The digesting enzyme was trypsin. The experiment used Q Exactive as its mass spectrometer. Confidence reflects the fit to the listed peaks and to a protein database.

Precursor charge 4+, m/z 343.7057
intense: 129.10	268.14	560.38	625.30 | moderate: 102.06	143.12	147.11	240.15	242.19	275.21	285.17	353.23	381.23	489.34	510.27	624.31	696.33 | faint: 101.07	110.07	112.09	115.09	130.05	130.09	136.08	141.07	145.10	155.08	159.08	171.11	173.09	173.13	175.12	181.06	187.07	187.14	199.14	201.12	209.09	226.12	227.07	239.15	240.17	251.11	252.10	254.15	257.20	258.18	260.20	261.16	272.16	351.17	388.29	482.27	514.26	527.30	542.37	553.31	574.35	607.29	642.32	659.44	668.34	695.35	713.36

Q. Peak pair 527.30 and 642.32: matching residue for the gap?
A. The match is aspartate (D): gap 115.02, residue mass 115.03.

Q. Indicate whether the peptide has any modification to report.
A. Nope.

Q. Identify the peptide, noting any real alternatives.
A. QRIEDAVATLKK
Match confidence: 99%
Close rivals: -

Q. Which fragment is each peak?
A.
147.11  y1
275.21  y2
388.29  y3
489.34  y4
560.38  y5
659.44  y6
285.17  b2
527.30  b4
642.32  b5
713.36  b6
129.10  y1-H2O
130.09  y1-NH3
257.20  y2-H2O
258.18  y2-NH3
542.37  y5-H2O
268.14  b2-NH3
381.23  b3-NH3
510.27  b4-NH3
624.31  b5-H2O
625.30  b5-NH3
695.35  b6-H2O
696.33  b6-NH3
101.07  a1
143.12  int. AV-CO
145.10  int. AT-CO
155.08  int. AT-H2O
159.08  int. DA-CO
171.11  int. AV
173.09  int. AT
187.07  int. DA
242.19  int. LK
254.15  int. VAT-H2O
272.16  int. VAT
514.26  int. RIED
102.06  imm E
112.09  imm R-NH3

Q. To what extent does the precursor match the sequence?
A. The calculated value is m/z 343.7043, and the resulting error is +4.0 ppm.

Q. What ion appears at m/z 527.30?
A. At m/z 527.30: b4, corresponding to the first 4 residues (QRIE), charge 1+.

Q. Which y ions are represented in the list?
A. y1, y2, y3, y4, y5 and y6.

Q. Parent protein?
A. Chaperone protein DnaK (dnaK, A0AA87TFF2, Treponema medium), residues 556 to 567.